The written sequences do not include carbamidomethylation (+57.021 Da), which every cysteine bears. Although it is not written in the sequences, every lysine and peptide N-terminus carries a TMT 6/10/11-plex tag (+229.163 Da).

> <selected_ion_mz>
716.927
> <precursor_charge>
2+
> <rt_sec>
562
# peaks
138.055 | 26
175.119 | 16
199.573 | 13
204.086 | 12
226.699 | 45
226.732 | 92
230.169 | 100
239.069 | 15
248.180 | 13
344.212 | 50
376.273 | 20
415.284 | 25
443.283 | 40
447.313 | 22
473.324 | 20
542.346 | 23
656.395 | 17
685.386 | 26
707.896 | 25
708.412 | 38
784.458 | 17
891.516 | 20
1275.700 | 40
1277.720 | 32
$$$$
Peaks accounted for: 376.273 is y(1) +K | 447.313 is y(2) +A | 891.516 is y(6) | 344.212 is b(1) +N | 443.283 is b(2) +V | 542.346 is b(3) +V | 656.395 is b(4) +N | 784.458 is b(5) +Q | 415.284 is a(2) | 708.412 is parent-NH3++ | 230.169 is cleaved tag
What it could be:
1) NVVNQTTAK - secure
PTMs: only the fixed ones
Elemental formula: C56[13C]8H111N15[15N]2O19
Matched intensity: 50%
Cleavages seen: 7 of 8
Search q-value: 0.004
Residues whose order the peaks leave open: none

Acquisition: The sample comes from Arabidopsis thaliana. Recorded for this sample: material: whole seedlings. Proteins were proteolysed with trypsin. Spectra were acquired by HCD fragmentation; the instrument was Q Exactive.